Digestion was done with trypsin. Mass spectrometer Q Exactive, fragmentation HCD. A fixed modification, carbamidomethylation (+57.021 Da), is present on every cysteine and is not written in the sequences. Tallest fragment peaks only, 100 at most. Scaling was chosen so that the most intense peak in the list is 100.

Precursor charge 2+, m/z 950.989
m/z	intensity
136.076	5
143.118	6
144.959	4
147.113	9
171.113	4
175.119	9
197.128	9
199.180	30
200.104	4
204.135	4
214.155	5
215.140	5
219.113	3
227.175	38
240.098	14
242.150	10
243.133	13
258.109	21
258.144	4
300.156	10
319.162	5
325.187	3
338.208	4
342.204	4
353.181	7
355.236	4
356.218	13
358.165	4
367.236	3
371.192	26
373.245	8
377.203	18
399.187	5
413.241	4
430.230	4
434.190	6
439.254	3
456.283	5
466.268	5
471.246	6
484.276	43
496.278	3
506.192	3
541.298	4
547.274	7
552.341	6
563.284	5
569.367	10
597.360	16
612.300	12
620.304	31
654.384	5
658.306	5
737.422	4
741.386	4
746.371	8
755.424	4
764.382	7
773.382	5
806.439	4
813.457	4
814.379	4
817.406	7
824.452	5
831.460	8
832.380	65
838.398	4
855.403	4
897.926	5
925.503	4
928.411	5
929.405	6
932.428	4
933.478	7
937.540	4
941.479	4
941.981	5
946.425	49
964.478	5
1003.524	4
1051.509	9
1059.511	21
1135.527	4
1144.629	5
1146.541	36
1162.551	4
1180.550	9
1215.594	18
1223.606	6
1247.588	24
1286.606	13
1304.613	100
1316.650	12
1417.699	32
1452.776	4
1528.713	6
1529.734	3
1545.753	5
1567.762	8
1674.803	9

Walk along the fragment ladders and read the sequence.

The precursor's neutral mass is 1899.963 Da, given m/z 950.989 and charge 2+.

The y ladder begins at 19.018 (water plus a proton) and is read from the C-terminus:
y1 147.113: +128.095 = K
y3 377.203: +230.090 = a gap that could be E + T, or M + V
y4 563.284: +186.081 = W
y5 620.304: +57.020 = G
y7 832.380: +212.076 = a gap that could be D + P
y8 946.425: +114.045 = N
y9 1059.511: +113.086 = L/I
y10 1146.541: +87.030 = S
y11 1247.588: +101.047 = T
y12 1304.613: +57.025 = G
y13 1417.699: +113.086 = L/I
y14 1545.753: +128.054 = Q
y15 1674.803: +129.050 = E
Intact peptide (MH+) less the final y ion: 226.17 = a mass that would fit L/I + L/I

In the b series, reading runs from the N-terminus and begins at a proton (1.007):
b2 227.175: +226.168 = a mass that would fit L/I + L/I
b3 356.218: +129.043 = E
b4 484.276: +128.058 = Q
b5 597.360: +113.084 = L/I
b6 654.384: +57.024 = G
b7 755.424: +101.040 = T

That gives [226.168 Da]EQLGTSLN[212.076 Da]GW[230.090 Da]K; these steps do not settle the rest. Each L may be isoleucine.

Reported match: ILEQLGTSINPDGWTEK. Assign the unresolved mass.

226.168 Da is IL, whose residues add up to 226.168.
212.076 Da is PD, whose residues add up to 212.080.
230.090 Da is TE, whose residues add up to 230.090.
The whole peptide comes to 1899.958 Da, against 1899.963 measured.

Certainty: 99%
Assignments:
143.118 internal LG-CO
147.113 y1
171.113 internal LG
199.180 a2
214.155 internal QL-CO
215.140 internal LE-CO
227.175 b2
240.098 internal EQ-H2O
242.150 internal QL
243.133 internal LE
258.109 internal EQ
258.144 y2-H2O
325.187 internal INP
338.208 b3-H2O
353.181 internal LEQ-H2O
356.218 b3
371.192 internal LEQ
377.203 y3
456.283 a4
466.268 b4-H2O
484.276 b4
563.284 y4
569.367 a5
597.360 b5
620.304 y5
654.384 b6
737.422 b7-H2O
755.424 b7
764.382 y14-H2O++
773.382 y14++
814.379 y7-H2O
824.452 b8-H2O
832.380 y7
928.411 y8-H2O
929.405 y8-NH3
937.540 b9-H2O
941.981 precursor-H2O++
946.425 y8
1059.511 y9
1146.541 y10
1247.588 y11
1286.606 y12-H2O
1304.613 y12
1417.699 y13
1545.753 y14
1674.803 y15